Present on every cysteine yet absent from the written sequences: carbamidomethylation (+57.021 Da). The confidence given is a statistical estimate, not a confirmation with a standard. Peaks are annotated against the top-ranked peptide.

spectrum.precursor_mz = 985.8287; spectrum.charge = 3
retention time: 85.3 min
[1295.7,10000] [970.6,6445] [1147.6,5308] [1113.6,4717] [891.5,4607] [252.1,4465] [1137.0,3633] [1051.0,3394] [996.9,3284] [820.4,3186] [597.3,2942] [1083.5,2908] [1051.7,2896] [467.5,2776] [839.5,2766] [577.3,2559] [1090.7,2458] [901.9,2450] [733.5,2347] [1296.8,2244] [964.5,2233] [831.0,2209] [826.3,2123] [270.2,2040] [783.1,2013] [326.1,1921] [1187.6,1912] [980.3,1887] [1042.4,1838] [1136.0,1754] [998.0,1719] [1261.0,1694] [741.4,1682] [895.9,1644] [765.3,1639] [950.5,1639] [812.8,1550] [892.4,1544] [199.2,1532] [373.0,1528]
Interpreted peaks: {"y6": 733.5, "y7": 820.4, "y8": 891.5, "y10": 1090.7, "y11": 1147.6, "y16++": 831.0, "b5": 597.3, "b7": 826.3, "b9": 970.6, "b12": 1295.7, "b15++": 783.1, "b16-H2O++": 839.5, "b17-H2O++": 895.9, "y8 iso1": 892.4, "b12 iso1": 1296.8}
Best match: [Formyl]-RVEAITQGSPLDPATMIGAQASSEQLEK - very low, 25%

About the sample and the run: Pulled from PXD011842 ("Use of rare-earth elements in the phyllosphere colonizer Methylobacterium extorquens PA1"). Organism: Methylorubrum extorquens PA1. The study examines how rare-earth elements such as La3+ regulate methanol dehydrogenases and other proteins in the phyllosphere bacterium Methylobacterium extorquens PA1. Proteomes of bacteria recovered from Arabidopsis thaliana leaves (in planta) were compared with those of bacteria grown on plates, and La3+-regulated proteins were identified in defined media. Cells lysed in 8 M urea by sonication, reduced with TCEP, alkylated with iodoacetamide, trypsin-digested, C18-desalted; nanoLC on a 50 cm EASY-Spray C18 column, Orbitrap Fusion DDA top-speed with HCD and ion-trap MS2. The peptides result from digestion with trypsin. MS2 spectra: HCD, acquired on Orbitrap Fusion. Low-resolution MS/MS; allow 0.5 m/z on fragment masses.